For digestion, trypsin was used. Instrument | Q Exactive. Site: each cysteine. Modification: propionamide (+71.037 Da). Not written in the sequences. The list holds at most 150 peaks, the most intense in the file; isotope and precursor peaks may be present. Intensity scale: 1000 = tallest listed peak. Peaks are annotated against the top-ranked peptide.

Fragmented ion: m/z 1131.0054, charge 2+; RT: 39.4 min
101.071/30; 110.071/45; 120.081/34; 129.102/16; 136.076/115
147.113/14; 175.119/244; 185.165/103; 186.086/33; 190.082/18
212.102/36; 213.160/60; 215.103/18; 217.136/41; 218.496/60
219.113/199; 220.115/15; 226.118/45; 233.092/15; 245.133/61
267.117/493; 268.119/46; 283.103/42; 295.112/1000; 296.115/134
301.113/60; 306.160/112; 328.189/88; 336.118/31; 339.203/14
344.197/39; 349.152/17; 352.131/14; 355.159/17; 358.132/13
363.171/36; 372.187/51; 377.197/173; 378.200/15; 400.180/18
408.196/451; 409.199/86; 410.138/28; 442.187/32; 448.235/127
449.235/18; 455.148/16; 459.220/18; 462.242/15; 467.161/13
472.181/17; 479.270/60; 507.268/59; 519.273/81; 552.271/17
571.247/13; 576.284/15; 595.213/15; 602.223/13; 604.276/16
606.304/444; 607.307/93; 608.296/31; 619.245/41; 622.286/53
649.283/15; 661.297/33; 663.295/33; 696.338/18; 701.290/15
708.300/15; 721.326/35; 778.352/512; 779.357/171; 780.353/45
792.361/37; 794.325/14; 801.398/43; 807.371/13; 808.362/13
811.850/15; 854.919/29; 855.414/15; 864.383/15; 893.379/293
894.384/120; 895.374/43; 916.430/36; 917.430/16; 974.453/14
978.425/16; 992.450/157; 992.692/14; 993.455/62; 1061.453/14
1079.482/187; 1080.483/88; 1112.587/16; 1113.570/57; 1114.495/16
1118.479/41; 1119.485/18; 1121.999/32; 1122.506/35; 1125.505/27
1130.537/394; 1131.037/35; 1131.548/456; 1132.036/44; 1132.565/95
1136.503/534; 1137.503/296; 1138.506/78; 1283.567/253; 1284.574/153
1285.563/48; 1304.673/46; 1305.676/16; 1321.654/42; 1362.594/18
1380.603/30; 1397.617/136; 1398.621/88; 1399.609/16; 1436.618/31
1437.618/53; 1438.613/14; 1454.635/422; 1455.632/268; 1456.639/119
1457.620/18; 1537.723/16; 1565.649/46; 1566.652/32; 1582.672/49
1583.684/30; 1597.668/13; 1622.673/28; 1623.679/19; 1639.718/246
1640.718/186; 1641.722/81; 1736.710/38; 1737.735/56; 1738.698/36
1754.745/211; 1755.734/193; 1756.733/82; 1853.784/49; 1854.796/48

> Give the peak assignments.
295.11,b2
1136.50,y12
778.35,y8
267.12,a2
408.20,b3
606.30,y6
1454.64,y15
1137.50,y12 isotope
893.38,y9
1455.63,y15 isotope
1283.57,y13
1639.72,y17
175.12,y1
1754.75,y18
1755.73,y18 isotope
1079.48,y11
1640.72,y17 isotope
377.20,y3
779.36,y8 isotope
992.45,y10
1284.57,y13 isotope
1397.62,y14
296.12,b2 isotope
448.24,y4
894.38,y9 isotope
1456.64,y15 2nd isotope
136.08,imm Y
306.16,y2
185.17,int(LV-CO)
607.31,y6 isotope
328.19,int(LVD)
1398.62,y14 isotope
1080.48,y11 isotope
409.20,b3 isotope
1756.73,y18 2nd isotope
1641.72,y17 2nd isotope
519.27,y5
1138.51,y12 2nd isotope
993.46,y10 isotope
245.13,int(ML)
213.16,int(LV)
479.27,a4
301.11,int(DGQ)
507.27,b4
622.29,b5
1437.62,y15-NH3
268.12,a2 isotope
217.14,int(ML-CO)
1122.51,precursor-H2O++ isotope
721.33,y7
120.08,imm F
186.09,int(GQ)
661.30,b6-H2O
1122.00,precursor-H2O++
1436.62,y15-H2O
101.07,imm Q
1622.67,y17-NH3
1125.51,b10
1623.68,y17-NH3 isotope
215.10,int(VD)
449.24,y4 isotope
400.18,int(VDGQ)
604.28,b5-H2O
811.85,y17-NH3++
378.20,y3 isotope
1438.61,y15-NH3 isotope
807.37,b7

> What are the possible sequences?
YMLVDGQGNFGSVDGDSAAAMR
Match confidence: secure

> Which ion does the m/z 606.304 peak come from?
The peak at m/z 606.304 is assigned to y6, which represents the last 6 residues (SAAAMR), charge 1+.